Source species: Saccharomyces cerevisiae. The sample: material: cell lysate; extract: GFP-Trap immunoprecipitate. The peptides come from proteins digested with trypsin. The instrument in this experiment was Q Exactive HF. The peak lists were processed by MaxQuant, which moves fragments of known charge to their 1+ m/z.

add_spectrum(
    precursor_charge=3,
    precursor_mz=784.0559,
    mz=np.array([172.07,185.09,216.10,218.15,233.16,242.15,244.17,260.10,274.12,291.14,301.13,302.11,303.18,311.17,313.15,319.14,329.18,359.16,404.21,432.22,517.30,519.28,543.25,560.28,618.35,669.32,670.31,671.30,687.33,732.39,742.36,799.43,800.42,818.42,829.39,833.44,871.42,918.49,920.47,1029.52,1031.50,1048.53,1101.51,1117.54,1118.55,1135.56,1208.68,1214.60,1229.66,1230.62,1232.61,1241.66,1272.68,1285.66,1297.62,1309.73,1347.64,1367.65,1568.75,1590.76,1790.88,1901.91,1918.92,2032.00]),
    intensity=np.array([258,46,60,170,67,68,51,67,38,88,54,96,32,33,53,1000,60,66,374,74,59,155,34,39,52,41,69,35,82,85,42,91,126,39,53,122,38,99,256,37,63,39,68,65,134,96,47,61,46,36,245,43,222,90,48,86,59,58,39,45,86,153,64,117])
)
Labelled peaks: no ion series assigned
Candidates, best first: not identified